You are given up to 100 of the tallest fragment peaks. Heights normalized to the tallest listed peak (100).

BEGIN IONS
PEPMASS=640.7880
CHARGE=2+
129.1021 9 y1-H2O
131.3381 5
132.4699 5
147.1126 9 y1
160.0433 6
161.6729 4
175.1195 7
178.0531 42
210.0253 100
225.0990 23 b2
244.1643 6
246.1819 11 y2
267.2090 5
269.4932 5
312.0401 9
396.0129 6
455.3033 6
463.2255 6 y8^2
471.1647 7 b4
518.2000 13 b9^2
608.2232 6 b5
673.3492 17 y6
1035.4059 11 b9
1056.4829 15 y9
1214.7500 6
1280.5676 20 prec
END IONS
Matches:
1. SHMDHPSQDVK (confidence 0.99)
Formula: C52H81N17O19S; Monoisotopic mass: 1279.5615 Da; Error: -0.1 ppm; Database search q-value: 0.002; Species: Mus musculus; Residues whose order the peaks leave open: S1-H2, P6-D9

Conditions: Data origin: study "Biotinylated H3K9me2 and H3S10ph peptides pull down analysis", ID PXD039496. The sample under study is from Mus musculus. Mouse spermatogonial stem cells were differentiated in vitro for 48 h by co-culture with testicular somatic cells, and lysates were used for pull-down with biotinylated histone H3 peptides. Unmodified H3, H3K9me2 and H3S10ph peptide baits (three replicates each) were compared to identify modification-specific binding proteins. The sample: strain: EGFP-SSC cell line; material: spermatogonial stem cell lysate; time: 48 h differentiation co-culture; extract: biotin-streptavidin peptide pull-down, on-bead digest. The peptides come from proteins digested with trypsin. MS used: Orbitrap Fusion Lumos. Note that fragments of known charge are reported as if singly charged.